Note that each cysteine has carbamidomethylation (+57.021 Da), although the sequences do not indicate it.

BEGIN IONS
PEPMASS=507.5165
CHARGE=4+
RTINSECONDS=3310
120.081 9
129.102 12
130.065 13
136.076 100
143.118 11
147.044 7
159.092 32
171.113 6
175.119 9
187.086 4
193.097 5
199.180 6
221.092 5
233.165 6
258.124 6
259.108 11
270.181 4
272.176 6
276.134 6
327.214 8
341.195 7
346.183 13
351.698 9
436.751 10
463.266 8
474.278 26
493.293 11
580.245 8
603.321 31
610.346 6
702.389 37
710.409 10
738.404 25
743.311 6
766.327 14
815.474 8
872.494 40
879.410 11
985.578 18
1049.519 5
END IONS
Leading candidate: YGEGHQAWIIGIVEKGNR
Confidence: firm
Alternative assignments: none
Modifications: none
Calculated monoisotopic mass: 2026.0385 Da
Mass error: -0.8 ppm
Intensity explained: 68%
From protein: Selenide, water dikinase 1 (SEPHS1, P49903)
Residues: 345-362
Species: Homo sapiens
Fragment matches: 136.076 = immonium Y, 143.118 = internal-IG-CO, 159.092 = immonium W, 171.113 = internal-IG, 175.119 = y1, 193.097 = a2, 221.092 = b2, 258.124 = internal-AW, 270.181 = internal-GIV, 346.183 = y3, 351.698 = y6++, 436.751 = y8++, 474.278 = y4, 493.293 = y9++, 603.321 = y5, 702.389 = y6, 743.311 = b7, 815.474 = y7, 872.494 = y8, 985.578 = y9

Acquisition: The sample material stems from Homo sapiens. The sample: clinical group: histologically normal; time: fetal; material: ovary; extract: basic reversed-phase peptide fractionation; method: basic reversed-phase fractionation, LTQ Orbitrap Elite; fraction: 13. Protease: trypsin. Fragmentation mode: HCD.